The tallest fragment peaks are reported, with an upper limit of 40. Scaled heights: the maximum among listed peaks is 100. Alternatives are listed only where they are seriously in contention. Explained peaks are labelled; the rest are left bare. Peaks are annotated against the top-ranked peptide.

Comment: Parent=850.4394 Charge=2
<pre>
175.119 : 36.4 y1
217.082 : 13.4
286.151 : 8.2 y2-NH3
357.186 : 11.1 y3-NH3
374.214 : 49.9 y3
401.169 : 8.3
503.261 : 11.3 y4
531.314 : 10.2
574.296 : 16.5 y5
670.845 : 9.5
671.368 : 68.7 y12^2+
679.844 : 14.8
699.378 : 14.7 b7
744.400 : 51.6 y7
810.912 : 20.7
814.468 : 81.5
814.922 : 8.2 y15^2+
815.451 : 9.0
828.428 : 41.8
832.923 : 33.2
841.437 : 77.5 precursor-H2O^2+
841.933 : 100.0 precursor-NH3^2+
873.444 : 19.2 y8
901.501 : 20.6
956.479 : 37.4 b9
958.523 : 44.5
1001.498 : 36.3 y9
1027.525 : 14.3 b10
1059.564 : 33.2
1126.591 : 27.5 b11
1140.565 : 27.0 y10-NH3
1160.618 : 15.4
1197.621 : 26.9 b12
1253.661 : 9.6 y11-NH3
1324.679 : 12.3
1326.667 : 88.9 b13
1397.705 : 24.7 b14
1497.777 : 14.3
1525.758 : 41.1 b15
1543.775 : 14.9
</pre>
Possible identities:
#1 ATGEALRQEAVAEAQR, 99%
Mass error: -0.4 ppm | Intensity explained: 67% | Source protein: ATP synthase subunit b (atpF, A0A0D8FWR0) | Location: 94-109 | Organism: Ferrimicrobium acidiphilum | Stretches of unproven order: T2-E4, A5-R7

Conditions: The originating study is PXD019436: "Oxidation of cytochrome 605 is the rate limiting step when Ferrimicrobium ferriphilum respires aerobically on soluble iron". Sample source (organism): Ferrimicrobium acidiphilum DSM 19497. The digesting enzyme was trypsin. Tandem mass spectra were obtained on Orbitrap Fusion by means of HCD fragmentation.